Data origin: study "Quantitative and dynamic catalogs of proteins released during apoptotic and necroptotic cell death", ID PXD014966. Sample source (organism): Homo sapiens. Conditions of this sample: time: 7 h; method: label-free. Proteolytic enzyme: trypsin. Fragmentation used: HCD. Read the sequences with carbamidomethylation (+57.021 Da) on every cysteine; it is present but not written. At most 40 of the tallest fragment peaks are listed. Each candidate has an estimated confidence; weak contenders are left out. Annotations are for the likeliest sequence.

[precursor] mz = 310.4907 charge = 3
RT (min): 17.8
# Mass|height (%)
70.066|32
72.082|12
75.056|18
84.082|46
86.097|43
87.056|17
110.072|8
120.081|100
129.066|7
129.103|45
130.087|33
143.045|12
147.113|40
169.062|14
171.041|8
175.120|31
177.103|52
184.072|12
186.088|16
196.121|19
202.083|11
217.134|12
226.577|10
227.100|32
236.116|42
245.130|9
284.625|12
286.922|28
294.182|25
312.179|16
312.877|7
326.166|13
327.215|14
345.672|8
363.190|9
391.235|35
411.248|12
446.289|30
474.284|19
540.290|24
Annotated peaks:
175.120	y1
312.179	y2
411.248	y3
540.290	y4
363.190	y6++
326.166	y5-NH3++
177.103	a2
72.082	immonium V
110.072	immonium H
120.081	immonium F
Putative peptide: GFGQEVHR (confidence 99%)
Formula: C40H60N14O12
Explained intensity: 30%
Bond coverage: 5 of 7
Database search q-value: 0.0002
Protein match: SR-related and CTD-associated factor 8 (SCAF8, Q9UPN6)
Organism: Homo sapiens
Precursor neutral mass: 928.450 Da
Residues the ladder does not order: G1-F2, G3-Q4